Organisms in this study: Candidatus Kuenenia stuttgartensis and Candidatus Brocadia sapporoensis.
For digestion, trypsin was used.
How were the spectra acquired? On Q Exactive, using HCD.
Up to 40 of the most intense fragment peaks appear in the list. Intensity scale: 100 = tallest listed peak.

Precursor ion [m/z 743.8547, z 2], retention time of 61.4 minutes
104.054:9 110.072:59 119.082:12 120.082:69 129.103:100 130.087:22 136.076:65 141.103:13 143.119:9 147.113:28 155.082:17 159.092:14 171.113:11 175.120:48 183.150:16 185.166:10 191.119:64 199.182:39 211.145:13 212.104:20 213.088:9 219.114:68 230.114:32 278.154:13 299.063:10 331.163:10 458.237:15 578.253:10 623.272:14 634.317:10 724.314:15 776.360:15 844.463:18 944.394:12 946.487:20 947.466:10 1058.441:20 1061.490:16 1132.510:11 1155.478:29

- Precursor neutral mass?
  By the relation M = (m/z − 1.00728) × 2, M is 1485.695 Da.

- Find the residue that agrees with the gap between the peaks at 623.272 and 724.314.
  It works out to 101.042, which fits threonine (T) (residue mass 101.048).

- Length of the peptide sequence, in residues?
  Residue count: 13.

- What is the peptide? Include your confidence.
  AFLPNGYTSEEMK
Confidence: 99%

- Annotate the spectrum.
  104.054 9 Imm-M
110.072 59 ?
119.082 12 ?
120.082 69 Imm-F
129.103 100 y1-H2O
130.087 22 y1-NH3
136.076 65 Imm-Y
141.103 13 ?
143.119 9 ?
147.113 28 y1
155.082 17 ?
159.092 14 ?
171.113 11 ?
175.120 48 ?
183.150 16 LP-CO internal
185.166 10 ?
191.119 64 a2
199.182 39 ?
211.145 13 LP internal
212.104 20 PN internal
213.088 9 ?
219.114 68 b2
230.114 32 ?
278.154 13 y2
299.063 10 ?
331.163 10 ?
458.237 15 ?
578.253 10 y10^2+
623.272 14 y5
634.317 10 ?
724.314 15 y6
776.360 15 ?
844.463 18 ?
944.394 12 y8
946.487 20 ?
947.466 10 ?
1058.441 20 y9
1061.490 16 ?
1132.510 11 ?
1155.478 29 y10

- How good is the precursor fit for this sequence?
  Error in ppm: +9.3 (calculated m/z 743.8478).